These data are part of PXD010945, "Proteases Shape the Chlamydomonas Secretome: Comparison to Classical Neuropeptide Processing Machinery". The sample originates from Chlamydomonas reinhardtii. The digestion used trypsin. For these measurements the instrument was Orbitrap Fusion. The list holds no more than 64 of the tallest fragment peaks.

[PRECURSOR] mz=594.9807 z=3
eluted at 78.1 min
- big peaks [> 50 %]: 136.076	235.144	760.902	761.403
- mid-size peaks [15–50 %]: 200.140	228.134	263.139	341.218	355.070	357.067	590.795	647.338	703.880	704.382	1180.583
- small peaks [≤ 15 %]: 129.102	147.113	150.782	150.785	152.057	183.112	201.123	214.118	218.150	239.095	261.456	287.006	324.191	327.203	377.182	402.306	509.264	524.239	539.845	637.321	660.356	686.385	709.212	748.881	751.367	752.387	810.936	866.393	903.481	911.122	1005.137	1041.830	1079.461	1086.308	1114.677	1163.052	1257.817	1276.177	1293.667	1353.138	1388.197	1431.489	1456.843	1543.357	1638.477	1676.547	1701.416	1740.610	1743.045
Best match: YVNLIYNDKLEEAAK (0.99)
Mods: none
Elemental formula: C81H127N19O26
Calculated mass: 1781.9200 Da
Precursor error: +0.2 ppm
Explained intensity: 65%
Backbone bonds with an ion: 9 of 14
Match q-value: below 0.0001
Taxon: Chlamydomonas reinhardtii
Observed mass: 1781.920 Da
Order not fixed by the main ion series: Y1-V2, D8-K9, L10-A13
Identified fragments: 129.10: y1-18, 136.08: imm(Y), 147.11: y1, 200.14: y2-18, 201.12: y2-17, 214.12: int VN, 218.15: y2, 228.13: int NL, 235.14: a2, 263.14: b2, 327.20: int VNL, 341.22: int NLI, 377.18: b3, 509.26: y9^2, 590.80: y10^2, 647.34: y11^2, 660.36: y6, 703.88: y12^2, 704.38: y12^2+i, 752.39: y13-17^2, 760.90: y13^2, 761.40: y13^2+i, 903.48: y8, 1180.58: y10, 1293.67: y11